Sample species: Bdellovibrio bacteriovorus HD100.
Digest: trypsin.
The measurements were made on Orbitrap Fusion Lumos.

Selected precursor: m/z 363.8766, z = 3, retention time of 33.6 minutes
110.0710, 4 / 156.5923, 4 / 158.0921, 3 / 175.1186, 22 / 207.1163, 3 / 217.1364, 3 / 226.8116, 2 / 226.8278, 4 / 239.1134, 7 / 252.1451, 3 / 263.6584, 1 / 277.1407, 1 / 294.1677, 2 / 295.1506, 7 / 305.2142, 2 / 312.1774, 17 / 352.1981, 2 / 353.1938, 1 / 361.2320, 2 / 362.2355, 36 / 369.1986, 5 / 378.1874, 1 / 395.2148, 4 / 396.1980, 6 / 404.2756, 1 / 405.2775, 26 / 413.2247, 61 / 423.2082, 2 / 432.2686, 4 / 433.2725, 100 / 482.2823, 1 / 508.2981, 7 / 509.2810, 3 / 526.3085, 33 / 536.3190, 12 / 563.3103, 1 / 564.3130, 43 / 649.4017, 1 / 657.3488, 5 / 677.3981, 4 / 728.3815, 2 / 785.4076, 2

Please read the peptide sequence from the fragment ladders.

The 3+ precursor ion, m/z 363.8766, has neutral mass 1088.608 Da.

y ladder from the C-terminus, baseline water + proton = 19.018:
y1 175.1186: +156.1008 = R
y2 312.1774: +137.0588 = H
y3 413.2247: +101.0473 = T
y4 526.3085: +113.0838 = L/I
y5 657.3488: +131.0403 = M
y6 728.3815: +71.0327 = A
Going from the last y ion to the whole peptide (MH+): 361.23 = G with the terminal +304.21

b series, read from the N-terminus, starting from a proton (1.007):
b1 362.2355: +361.2282 = G with the terminal +304.21
b2 433.2725: +71.0370 = A
b3 564.3130: +131.0405 = M
b4 677.3981: +113.0851 = L/I
End of the b ladder to MH+ - H2O: 394.21 = an unassigned stretch

Peptide: (tmtpro)-GAMLTHR | calculated mass: 1088.609 Da. The mass differences alone cannot distinguish L from I.

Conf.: 0.99
Assignments:
imm H: 110.0710
y2++: 156.5923
y1-NH3: 158.0921
y1: 175.1186
y3++: 207.1163
TH internal: 239.1134
y4++: 263.6584
y2-H2O: 294.1677
y2-NH3: 295.1506
cleaved tag: 305.2142
y2: 312.1774
LTH internal: 352.1981
b1: 362.2355
y3-H2O: 395.2148
y3-NH3: 396.1980
a2: 405.2775
y3: 413.2247
b2: 433.2725
y4-H2O: 508.2981
y4-NH3: 509.2810
y4: 526.3085
a3: 536.3190
b3: 564.3130
a4: 649.4017
y5: 657.3488
b4: 677.3981
y6: 728.3815